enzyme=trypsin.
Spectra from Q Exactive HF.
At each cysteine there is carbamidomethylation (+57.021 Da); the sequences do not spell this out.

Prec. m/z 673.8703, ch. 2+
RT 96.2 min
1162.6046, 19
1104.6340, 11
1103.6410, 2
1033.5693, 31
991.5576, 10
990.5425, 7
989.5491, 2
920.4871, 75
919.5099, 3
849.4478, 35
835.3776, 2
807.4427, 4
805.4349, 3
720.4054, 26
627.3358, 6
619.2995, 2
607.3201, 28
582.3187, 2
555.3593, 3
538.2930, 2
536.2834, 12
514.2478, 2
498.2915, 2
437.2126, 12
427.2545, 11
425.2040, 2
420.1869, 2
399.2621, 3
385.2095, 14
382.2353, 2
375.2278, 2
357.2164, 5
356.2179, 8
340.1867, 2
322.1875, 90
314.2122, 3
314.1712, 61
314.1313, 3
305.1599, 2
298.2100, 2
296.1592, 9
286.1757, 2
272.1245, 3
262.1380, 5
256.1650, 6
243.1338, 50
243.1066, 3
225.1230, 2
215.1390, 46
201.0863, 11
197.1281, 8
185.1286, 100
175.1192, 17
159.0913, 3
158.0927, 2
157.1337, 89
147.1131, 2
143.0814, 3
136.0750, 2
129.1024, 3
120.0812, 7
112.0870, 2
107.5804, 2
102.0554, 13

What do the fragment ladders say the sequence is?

The neutral mass calculated from the precursor m/z 673.8703 and charge 2+ is 1345.726 Da.

Starting from water plus a proton (19.018), the y series reads from the C-terminus:
y1 175.1192: +156.1014 = R
y2 322.1875: +147.0683 = F
y3 437.2126: +115.0251 = D
y4 536.2834: +99.0708 = V
y5 607.3201: +71.0367 = A
y6 720.4054: +113.0853 = L/I
y7 849.4478: +129.0424 = E
y8 920.4871: +71.0393 = A
y9 1033.5693: +113.0822 = L/I
y10 1162.6046: +129.0353 = E
What remains between the final y ion and the whole peptide (MH+)? 184.13 = a gap that may be A + L/I (this step gives no order)

b ions, from the N-terminus, starting at a proton (1.007):
b2 185.1286: +184.1213 = a gap that may be A + L/I (this step gives no order)
b3 314.1712: +129.0426 = E
b4 427.2545: +113.0833 = L/I
b5 498.2915: +71.0370 = A
b6 627.3358: +129.0443 = E

These singly charged ions give only part of the sequence: (184.1213 Da)ELAELAVDFR. L = Leu or Ile.

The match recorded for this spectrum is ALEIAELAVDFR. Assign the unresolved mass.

AL weighs 184.121, for the gap of 184.1213.
Whole peptide: calculated 1345.724 Da, measured 1345.726.

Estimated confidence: 99%
Ion assignments: y1 at 175.12 | y2 at 322.19 | y3 at 437.21 | y4 at 536.28 | y5 at 607.32 | y6 at 720.41 | y7 at 849.45 | y8 at 920.49 | y9 at 1033.57 | y10 at 1162.60 | b2 at 185.13 | b3 at 314.17 | b4 at 427.25 | b5 at 498.29 | b6 at 627.34 | y1-17 at 158.09 | y2-17 at 305.16 | y3-17 at 420.19 | b3-18 at 296.16 | a2 at 157.13 | a3 at 286.18 | a4 at 399.26 | int AE at 201.09 | int LE-28 at 215.14 | int LE-18 at 225.12 | int LE at 243.13 | int LEI at 356.22 | int AELA at 385.21 | imm(E) at 102.06 | imm(R-17) at 112.09 | imm(F) at 120.08